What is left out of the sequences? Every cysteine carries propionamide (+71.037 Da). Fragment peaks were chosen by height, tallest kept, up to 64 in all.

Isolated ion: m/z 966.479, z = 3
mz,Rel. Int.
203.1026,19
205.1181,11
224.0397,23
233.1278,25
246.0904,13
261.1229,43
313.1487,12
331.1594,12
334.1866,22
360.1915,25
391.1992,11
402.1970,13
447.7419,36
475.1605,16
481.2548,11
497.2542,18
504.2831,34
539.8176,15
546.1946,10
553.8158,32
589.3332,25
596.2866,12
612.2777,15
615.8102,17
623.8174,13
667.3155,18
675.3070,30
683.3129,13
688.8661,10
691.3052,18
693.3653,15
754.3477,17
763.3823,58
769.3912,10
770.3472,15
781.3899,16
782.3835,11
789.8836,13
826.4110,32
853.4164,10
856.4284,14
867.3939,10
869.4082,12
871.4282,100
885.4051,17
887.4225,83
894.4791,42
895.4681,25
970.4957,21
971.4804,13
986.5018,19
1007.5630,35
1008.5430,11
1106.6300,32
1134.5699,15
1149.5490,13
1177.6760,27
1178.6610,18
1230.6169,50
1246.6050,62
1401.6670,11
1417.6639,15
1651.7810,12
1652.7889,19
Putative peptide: TTQANKHIIVACEGNPYVP(ox)VHFDASV [30%] or TTQANKHIIVACEGNP(ox)YVPVHFDASV [20%] or TTQANKHIIVACEGNPYVPVH(ox)FDASV [15%]
Assignments for the first candidate: 205.1181 y2 +SV, 675.3070 y6, 887.4225 y8 +P(ox)V, 986.5018 y9 +V, 1149.5490 y10 +Y, 1246.6050 y11 +P, 623.8174 y11++, 1417.6639 y13 +GN, 856.4284 y23+++, 203.1026 b2 +TT, 331.1594 b3 +Q, 402.1970 b4 +A, 781.3899 b7 +NKH, 391.1992 b7++, 894.4791 b8 +I, 447.7419 b8++, 1007.5630 b9 +I, 504.2831 b9++, 1106.6300 b10 +V, 553.8158 b10++, 1177.6760 b11 +A, 589.3332 b11++, 769.3912 b14++ +CEG, 826.4110 b15++ +N, 869.4082 y8-H2O, 313.1487 b3-H2O, 763.3823 b7-H2O, 233.1278 internal-PY-CO, 246.0904 internal-AC, 261.1229 internal-PY, 360.1915 internal-PYV, 475.1605 internal-CEGN, 612.2777 internal-P(ox)VHFD, 683.3129 internal-P(ox)VHFDA

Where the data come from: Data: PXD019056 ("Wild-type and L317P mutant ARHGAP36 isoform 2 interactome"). The sample was taken from Mus musculus. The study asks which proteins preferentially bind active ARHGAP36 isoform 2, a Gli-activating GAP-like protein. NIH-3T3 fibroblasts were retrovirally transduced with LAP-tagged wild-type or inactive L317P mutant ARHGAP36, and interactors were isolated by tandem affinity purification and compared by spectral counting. NIH-3T3 cells expressing LAP-tagged ARHGAP36 (24 h post-transduction) lysed; anti-GFP capture, PreScission elution, S-protein agarose purification; on-bead DTT/acrylamide reduction-alkylation and Trypsin/LysC digestion; nanoLC-MS/MS (Q Exactive HF-X or Orbitrap Fusion), Byonic search, spectral counting. Conditions of this sample: strain: NIH-3T3; material: fibroblast cells; treatment: retroviral transduction of ARHGAP36-LAP; time: 24 hours after transduction; medium: DMEM with 10% calf serum; extract: LAP tandem affinity purification (anti-GFP and S-protein beads), on-bead digest. Protein cleavage by trypsin.